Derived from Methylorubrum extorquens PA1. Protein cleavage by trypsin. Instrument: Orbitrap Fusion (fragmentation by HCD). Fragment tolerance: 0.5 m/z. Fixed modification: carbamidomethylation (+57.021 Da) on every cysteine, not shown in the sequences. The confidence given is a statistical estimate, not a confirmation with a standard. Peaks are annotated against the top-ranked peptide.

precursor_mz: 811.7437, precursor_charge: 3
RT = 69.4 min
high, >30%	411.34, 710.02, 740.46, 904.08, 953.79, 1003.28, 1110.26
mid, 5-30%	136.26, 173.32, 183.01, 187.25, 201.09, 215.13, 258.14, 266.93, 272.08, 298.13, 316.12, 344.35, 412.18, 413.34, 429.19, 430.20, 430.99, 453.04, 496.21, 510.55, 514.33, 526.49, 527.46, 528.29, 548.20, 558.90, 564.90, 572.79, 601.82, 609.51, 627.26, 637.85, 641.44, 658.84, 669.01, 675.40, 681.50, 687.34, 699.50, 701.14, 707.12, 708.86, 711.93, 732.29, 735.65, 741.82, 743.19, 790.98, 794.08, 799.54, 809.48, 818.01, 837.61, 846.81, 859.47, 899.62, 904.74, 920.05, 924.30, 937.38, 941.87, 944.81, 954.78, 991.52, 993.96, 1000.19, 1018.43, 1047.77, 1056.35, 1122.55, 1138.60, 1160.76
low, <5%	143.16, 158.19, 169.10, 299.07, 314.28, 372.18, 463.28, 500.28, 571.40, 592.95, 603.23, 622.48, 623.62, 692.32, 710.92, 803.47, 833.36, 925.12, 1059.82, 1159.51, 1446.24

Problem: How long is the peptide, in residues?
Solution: The peptide is 22 residues long.

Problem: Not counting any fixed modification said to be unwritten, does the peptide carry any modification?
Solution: No, none.

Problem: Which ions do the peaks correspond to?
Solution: a2 = 187.25, b2 = 215.13, b3-18 = 298.13, b3 = 316.12, b4 = 429.19, y7^2 = 430.20, b5 = 528.29, y11^2 = 641.44, y18^3 = 669.01, y19^3 = 707.12, y12^2 = 710.02, y20^3 = 740.46, b8 = 799.54, y14^2 = 818.01, y15^2 = 846.81, y7 = 859.47, y16^2 = 904.08, y17^2 = 953.79, y18^2 = 1003.28, y20^2 = 1110.26, y21^2 = 1159.51

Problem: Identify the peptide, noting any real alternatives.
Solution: DVTLVVDGTDHPIPDVGEGWRR (confidence 0.99)

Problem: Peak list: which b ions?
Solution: b2, b3, b4, b5 and b8.

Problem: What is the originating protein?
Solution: Malto-oligosyltrehalose trehalohydrolase (TK0001_3087, A0A2N9AQW4), residues 29 to 50.

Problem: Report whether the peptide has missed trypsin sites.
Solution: The peptide has 1, after R21.